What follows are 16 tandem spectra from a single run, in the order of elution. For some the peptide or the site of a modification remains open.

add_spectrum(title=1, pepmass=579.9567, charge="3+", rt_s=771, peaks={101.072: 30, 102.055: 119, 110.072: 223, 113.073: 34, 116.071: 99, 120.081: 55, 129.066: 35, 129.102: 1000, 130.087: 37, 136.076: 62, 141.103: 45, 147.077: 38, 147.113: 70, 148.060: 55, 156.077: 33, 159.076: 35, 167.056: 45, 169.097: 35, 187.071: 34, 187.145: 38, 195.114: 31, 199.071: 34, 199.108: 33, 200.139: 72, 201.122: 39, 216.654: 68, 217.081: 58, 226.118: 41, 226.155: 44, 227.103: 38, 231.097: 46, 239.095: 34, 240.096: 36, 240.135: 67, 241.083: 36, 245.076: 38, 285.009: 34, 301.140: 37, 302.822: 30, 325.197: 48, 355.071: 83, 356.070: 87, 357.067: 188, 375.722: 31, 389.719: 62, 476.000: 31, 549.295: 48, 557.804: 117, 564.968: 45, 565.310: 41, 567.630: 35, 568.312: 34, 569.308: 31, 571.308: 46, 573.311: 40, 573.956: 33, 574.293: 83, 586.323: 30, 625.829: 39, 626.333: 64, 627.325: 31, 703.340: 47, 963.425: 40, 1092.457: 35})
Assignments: 102.055 a1 | 110.072 immonium H | 129.102 y1-H2O | 130.087 y1-NH3 | 136.076 immonium Y | 147.113 y1 | 231.097 a2 | 241.083 b2-H2O | 549.295 y9-NH3^2+ | 557.804 y9^2+ | 573.956 prec-H2O^3+ | 626.333 y10^2+
Top hit: EEDIHPRNPPKYDK, 0.60
Further peaks fit a co-eluting peptide: RKVQHEMEEAQERA, 3+, precursor 580.95. Ions: 574.293 y5 | 703.340 y6 | 963.425 y8 | 1092.457 y9

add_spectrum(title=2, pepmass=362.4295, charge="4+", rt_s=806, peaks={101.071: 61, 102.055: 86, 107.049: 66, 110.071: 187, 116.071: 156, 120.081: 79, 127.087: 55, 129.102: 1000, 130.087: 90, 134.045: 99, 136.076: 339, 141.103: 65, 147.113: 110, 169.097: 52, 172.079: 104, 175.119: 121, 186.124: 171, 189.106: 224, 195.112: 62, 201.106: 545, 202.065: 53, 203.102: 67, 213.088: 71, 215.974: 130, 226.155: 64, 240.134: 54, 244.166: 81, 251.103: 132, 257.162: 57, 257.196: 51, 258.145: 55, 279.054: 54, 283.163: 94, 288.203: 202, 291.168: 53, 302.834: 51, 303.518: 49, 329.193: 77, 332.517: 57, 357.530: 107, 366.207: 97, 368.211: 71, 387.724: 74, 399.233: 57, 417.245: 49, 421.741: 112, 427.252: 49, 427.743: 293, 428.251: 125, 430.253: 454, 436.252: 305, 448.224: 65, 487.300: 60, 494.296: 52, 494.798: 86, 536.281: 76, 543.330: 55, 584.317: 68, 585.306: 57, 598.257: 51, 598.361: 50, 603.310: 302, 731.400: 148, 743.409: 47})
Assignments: none
Top hit: no peptide assigned

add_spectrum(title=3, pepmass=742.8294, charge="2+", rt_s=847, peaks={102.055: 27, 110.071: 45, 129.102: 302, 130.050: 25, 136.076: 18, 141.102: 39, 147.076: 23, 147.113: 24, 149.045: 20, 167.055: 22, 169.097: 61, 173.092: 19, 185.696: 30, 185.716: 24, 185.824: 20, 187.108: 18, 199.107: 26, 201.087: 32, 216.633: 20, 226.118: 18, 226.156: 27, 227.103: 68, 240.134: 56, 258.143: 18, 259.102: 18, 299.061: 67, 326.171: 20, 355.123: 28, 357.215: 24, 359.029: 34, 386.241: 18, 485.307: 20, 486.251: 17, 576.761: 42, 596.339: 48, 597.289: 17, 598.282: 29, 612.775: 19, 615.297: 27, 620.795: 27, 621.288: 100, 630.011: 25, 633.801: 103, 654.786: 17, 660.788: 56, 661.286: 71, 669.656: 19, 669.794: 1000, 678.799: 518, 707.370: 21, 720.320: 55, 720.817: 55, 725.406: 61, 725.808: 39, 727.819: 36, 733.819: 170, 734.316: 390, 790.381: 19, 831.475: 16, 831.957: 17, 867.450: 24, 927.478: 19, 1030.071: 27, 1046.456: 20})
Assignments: none
Top hit: unknown

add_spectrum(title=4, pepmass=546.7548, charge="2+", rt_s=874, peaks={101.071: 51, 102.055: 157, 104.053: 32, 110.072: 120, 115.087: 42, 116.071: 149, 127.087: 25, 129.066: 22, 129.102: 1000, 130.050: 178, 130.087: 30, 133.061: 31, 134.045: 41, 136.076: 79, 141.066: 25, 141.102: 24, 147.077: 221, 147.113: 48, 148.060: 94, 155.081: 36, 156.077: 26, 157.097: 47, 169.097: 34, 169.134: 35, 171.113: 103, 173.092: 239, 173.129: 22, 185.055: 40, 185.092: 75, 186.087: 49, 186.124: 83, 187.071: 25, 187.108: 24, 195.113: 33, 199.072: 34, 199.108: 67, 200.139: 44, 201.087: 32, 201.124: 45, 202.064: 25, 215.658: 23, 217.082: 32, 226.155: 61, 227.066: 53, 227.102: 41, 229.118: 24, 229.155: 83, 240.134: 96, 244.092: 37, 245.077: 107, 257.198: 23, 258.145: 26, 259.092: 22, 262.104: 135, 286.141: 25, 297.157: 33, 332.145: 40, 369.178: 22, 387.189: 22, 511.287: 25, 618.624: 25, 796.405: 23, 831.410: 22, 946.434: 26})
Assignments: 101.071 immonium Q | 102.055 immonium E | 104.053 immonium M | 129.066 y1-H2O | 130.050 y1-NH3 | 147.077 y1 | 169.097 b2-NH3 | 186.124 b2 | 244.092 y2-H2O | 245.077 y2-NH3 | 262.104 y2 | 831.410 b8 | 946.434 b9
Top hit: GKMQGSLEDQ, 0.65

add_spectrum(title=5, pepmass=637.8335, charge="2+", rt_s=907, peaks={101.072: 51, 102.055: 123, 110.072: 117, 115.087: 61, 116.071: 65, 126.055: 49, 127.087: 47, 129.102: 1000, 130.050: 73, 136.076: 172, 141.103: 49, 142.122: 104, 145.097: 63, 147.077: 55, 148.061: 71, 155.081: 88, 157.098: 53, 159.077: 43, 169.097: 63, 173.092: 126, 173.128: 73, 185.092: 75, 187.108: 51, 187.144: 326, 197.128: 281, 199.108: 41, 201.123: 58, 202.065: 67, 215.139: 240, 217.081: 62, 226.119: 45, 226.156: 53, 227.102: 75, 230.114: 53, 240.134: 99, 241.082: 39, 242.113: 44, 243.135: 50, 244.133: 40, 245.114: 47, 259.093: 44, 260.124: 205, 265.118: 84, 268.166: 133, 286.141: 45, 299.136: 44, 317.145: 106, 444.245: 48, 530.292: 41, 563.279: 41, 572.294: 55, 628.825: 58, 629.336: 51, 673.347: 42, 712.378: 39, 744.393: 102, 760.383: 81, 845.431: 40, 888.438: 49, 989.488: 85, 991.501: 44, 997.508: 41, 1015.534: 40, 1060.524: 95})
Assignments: 101.072 immonium Q | 187.144 a2 | 197.128 b2-H2O | 215.139 b2 | 242.113 y3-H2O | 260.124 y3 | 268.166 b3-H2O | 299.136 y4-H2O | 317.145 y4 | 444.245 internal-KTVD | 628.825 prec-H2O^2+ | 760.383 y8 | 888.438 y9 | 989.488 y10 | 1015.534 b10 | 1060.524 y11
Top hit: ITATQKTVDGPSG, 0.98
Order taken from the database: I1-T2, K6-D9, P11-G13

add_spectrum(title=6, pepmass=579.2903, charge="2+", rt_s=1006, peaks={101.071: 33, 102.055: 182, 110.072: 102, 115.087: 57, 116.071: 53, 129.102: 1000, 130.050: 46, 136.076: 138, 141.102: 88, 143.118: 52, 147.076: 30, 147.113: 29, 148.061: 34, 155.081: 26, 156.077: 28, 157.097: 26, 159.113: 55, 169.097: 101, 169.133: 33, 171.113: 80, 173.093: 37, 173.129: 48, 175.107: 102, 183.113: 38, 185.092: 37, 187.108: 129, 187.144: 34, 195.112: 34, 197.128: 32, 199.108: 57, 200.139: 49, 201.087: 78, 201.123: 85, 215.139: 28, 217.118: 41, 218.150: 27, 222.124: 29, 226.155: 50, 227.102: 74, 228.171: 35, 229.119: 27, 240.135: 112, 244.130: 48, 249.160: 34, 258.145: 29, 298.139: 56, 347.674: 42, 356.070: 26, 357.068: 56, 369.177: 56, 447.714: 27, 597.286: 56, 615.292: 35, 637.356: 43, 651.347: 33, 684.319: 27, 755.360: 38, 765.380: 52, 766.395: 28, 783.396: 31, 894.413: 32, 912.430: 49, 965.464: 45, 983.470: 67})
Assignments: 102.055 a1 | 157.097 y2-H2O | 175.107 y2 | 201.123 a2 | 229.119 b2 | 347.674 b6-H2O^2+ | 447.714 b8-H2O^2+ | 597.286 b5-H2O | 615.292 b5 | 765.380 b7-H2O | 783.396 b7 | 894.413 b8-H2O | 912.430 b8 | 965.464 b9-H2O | 983.470 b9
Top hit: EVKEEPAEAVG, 0.90
Order taken from the database: E1-V2, K3-E5, P6-A7, V10-G11

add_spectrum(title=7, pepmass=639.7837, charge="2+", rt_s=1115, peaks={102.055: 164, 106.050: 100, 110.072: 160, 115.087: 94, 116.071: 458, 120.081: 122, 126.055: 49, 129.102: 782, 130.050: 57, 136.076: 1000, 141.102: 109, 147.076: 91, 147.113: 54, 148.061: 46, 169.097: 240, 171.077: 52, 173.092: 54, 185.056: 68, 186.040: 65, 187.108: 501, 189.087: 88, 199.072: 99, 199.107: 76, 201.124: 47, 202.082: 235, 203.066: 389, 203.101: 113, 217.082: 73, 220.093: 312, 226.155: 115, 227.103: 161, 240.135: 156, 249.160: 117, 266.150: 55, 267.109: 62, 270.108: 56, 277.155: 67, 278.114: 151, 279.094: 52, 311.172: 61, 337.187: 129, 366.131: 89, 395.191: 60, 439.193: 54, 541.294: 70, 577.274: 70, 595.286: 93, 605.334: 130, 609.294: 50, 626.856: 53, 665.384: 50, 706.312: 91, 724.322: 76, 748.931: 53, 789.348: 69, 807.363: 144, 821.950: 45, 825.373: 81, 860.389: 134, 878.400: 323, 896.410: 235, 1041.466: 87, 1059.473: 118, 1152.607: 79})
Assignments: 102.055 a1 | 106.050 y1 | 110.072 immonium H | 136.076 immonium Y | 173.092 internal-TA | 189.087 a2 | 199.072 b2-H2O | 202.082 y2-H2O | 203.066 y2-NH3 | 217.082 b2 | 220.093 y2 | 267.109 internal-HE | 270.108 b3-H2O | 278.114 internal-YN | 366.131 y3-NH3 | 439.193 internal-HETA | 577.274 b6-H2O | 595.286 b6 | 706.312 b7-H2O | 724.322 b7 | 807.363 b8-H2O | 825.373 b8 | 878.400 b9-H2O | 896.410 b9 | 1041.466 b10-H2O | 1059.473 b10
Top hit: ESAGIHETAYNS, 0.99
Order taken from the database: E1-S2, A3-H6

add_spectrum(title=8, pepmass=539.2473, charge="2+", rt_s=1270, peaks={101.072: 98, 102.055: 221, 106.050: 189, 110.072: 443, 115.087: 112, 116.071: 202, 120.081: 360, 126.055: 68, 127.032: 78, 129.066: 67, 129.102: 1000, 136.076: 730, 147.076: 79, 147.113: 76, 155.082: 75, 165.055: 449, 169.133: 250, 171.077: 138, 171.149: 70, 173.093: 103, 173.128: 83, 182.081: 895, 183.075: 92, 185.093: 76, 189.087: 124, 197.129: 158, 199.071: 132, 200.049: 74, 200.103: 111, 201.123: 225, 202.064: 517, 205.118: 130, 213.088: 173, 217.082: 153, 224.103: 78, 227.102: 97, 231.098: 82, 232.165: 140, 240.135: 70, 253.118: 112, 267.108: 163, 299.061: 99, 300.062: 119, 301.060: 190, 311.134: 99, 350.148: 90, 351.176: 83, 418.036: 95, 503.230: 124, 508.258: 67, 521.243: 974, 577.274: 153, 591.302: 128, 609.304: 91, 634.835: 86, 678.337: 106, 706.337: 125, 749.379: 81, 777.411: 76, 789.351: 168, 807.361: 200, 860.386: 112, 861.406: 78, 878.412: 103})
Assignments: 102.055 a1 | 110.072 immonium H | 136.076 immonium Y | 182.081 y1 | 189.087 a2 | 199.071 b2-H2O | 217.082 b2 | 253.118 y2 | 577.274 b6-H2O | 807.361 b8-H2O | 861.406 y8 | 878.412 b9-H2O
Top hit: ESAGIHETAY, 0.75

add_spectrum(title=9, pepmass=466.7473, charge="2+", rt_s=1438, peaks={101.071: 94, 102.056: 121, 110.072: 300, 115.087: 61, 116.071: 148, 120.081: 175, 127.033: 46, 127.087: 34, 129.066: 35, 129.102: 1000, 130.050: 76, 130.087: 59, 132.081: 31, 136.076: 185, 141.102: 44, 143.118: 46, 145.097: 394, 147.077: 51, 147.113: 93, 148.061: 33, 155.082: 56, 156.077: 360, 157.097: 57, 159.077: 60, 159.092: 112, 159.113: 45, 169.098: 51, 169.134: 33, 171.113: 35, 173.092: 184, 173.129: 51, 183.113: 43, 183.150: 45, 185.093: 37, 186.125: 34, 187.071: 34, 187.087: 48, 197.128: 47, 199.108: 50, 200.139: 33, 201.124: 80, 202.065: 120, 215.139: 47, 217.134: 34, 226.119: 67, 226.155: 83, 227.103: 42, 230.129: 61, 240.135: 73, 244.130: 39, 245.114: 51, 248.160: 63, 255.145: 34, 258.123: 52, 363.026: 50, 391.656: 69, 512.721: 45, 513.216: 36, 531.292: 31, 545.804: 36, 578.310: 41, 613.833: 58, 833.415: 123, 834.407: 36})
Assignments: 102.056 immonium E | 129.102 a2 | 130.087 y1-NH3 | 147.113 y1 | 157.097 b2 | 159.092 immonium W | 248.160 y2 | 833.415 y7
Top hit: VGNEWVTK, 0.60

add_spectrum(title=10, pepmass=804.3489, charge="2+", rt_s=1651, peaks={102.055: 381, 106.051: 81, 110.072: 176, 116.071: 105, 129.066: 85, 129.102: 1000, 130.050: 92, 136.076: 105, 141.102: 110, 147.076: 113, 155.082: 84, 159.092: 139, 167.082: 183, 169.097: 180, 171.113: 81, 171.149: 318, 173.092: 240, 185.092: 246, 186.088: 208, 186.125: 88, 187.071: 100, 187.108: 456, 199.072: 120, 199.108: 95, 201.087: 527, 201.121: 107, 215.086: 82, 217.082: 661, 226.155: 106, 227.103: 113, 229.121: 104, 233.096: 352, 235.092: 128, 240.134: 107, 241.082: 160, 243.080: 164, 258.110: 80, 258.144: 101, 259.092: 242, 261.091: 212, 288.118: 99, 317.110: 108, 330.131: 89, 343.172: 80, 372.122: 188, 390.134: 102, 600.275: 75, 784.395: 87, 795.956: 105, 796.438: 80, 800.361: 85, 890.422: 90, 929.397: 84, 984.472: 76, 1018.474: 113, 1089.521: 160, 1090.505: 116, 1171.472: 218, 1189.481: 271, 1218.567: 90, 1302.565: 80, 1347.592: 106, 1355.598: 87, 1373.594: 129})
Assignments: 102.055 a1 | 106.051 y1 | 217.082 y2-H2O | 233.096 a2 | 235.092 y2 | 243.080 b2-H2O | 261.091 b2 | 288.118 y3-H2O | 330.131 internal-EEA | 343.172 internal-RAD | 372.122 b3-H2O | 390.134 b3 | 890.422 y8 | 1018.474 y9 | 1089.521 y10 | 1171.472 b10-H2O | 1189.481 b10 | 1218.567 y11 | 1302.565 b11 | 1347.592 y12 | 1355.598 b12-H2O | 1373.594 b12
Top hit: EMEEAQERADIAES, 0.99
Order taken from the database: E1-M2, E7-D10

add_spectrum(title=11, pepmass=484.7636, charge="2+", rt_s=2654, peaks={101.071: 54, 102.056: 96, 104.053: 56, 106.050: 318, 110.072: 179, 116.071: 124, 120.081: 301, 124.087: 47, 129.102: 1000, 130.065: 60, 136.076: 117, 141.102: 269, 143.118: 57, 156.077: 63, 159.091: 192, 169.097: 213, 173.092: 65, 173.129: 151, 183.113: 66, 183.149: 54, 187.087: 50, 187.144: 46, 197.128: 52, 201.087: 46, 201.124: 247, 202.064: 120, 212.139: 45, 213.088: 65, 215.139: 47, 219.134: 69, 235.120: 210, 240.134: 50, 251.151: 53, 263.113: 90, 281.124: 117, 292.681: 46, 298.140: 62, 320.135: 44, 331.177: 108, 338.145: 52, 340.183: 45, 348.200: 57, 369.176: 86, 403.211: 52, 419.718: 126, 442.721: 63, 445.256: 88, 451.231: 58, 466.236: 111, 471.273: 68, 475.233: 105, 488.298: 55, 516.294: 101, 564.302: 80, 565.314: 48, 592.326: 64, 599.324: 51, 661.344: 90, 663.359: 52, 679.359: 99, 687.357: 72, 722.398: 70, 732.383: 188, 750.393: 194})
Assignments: 106.050 y1 | 110.072 immonium H | 120.081 immonium F | 141.102 a2 | 169.097 b2 | 201.124 y2-H2O | 219.134 y2 | 403.211 b4 | 445.256 internal-PPHI | 488.298 a5 | 516.294 b5 | 592.326 internal-PPHIF | 663.359 b6 | 679.359 internal-PPHIFS | 722.398 a7 | 732.383 b7-H2O | 750.393 b7
Top hit: APPHIFSIS, 0.95
Order taken from the database: A1-P2, P3-H4

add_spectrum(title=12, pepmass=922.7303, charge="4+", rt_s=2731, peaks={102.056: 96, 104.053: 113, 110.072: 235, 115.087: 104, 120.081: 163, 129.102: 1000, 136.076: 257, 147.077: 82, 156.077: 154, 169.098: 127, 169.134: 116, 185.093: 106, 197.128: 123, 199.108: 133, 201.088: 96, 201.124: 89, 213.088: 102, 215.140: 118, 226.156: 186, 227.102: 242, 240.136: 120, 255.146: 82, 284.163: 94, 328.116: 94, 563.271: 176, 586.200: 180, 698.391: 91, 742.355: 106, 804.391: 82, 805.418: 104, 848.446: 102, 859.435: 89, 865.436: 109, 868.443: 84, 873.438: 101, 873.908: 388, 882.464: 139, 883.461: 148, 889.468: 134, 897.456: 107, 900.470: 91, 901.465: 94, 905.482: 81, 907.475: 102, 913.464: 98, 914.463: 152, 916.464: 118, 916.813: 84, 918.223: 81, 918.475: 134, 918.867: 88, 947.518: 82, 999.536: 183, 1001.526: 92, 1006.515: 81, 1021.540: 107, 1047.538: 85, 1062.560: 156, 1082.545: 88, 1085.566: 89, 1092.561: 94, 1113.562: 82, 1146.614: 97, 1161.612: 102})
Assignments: none
Top hit: none found

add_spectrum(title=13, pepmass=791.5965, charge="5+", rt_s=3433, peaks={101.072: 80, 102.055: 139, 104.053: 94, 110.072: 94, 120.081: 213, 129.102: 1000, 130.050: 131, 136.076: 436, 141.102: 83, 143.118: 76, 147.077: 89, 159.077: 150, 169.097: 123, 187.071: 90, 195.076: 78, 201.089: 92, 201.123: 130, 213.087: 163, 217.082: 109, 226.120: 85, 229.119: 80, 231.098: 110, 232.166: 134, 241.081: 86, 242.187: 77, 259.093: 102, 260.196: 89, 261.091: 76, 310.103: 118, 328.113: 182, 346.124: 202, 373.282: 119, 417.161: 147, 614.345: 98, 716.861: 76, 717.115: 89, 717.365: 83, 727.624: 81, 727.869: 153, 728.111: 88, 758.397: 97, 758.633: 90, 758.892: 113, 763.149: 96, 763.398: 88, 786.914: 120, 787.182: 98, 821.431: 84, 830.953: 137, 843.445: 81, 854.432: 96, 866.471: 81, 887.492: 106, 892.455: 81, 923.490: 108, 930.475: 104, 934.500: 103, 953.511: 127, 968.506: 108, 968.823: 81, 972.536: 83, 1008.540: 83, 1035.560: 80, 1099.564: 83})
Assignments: none
Top hit: unknown

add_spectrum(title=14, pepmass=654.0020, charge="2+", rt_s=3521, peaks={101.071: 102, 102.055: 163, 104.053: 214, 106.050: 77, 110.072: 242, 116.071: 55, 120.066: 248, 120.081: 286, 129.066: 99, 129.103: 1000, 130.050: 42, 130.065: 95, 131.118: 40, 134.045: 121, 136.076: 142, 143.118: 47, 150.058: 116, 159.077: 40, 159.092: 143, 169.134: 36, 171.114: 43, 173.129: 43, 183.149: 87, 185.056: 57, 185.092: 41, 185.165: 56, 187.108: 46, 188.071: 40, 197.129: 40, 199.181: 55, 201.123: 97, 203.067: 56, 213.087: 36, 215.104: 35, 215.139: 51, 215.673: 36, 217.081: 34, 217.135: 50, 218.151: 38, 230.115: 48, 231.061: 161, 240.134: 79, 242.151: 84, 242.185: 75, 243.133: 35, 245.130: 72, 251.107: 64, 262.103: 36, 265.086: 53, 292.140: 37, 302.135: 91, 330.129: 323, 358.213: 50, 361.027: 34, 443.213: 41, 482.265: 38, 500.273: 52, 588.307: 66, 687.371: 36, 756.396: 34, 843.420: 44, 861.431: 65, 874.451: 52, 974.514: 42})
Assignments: none
Top hit: unassigned

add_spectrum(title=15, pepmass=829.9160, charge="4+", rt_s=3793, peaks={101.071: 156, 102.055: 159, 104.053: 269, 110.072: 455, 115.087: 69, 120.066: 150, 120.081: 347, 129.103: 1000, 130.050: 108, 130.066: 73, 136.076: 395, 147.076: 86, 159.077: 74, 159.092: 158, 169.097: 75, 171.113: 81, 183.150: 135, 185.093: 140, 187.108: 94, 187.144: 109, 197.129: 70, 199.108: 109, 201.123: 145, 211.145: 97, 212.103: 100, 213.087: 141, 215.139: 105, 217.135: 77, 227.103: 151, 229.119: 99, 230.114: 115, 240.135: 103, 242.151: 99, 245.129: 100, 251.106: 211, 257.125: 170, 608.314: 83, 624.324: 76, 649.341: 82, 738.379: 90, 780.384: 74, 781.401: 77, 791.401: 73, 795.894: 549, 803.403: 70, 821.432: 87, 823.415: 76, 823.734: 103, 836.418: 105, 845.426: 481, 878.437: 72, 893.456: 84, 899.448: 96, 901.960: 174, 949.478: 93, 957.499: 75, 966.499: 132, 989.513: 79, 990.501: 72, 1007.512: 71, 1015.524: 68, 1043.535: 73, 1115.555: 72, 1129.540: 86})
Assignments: none
Top hit: unknown

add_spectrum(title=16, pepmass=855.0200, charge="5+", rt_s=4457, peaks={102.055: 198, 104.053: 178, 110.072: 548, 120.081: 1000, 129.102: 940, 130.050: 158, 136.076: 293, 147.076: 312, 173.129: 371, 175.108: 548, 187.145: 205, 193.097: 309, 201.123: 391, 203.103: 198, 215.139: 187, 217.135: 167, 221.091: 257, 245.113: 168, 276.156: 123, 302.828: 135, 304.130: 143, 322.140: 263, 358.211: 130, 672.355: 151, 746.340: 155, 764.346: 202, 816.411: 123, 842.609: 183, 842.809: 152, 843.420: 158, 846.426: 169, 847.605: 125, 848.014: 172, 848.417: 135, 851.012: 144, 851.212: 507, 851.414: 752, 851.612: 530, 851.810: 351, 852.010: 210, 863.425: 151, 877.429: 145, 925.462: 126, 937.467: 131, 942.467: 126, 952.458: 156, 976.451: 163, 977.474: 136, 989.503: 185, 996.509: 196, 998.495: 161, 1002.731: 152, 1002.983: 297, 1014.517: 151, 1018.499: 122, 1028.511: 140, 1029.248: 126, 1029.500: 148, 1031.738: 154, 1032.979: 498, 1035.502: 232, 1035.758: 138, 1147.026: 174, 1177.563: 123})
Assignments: none
Top hit: unidentified

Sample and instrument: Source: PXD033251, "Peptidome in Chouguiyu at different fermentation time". Biological source: Siniperca chuatsi. Recorded for this sample: material: fermented fish (Chouguiyu); treatment: spontaneous fermentation; time: 8 days fermentation; extract: peptide extract (0.01 M HCl, ethanol deproteinised). No protease was added before measurement. For these measurements the instrument was Q Exactive HF and fragmentation was done by HCD.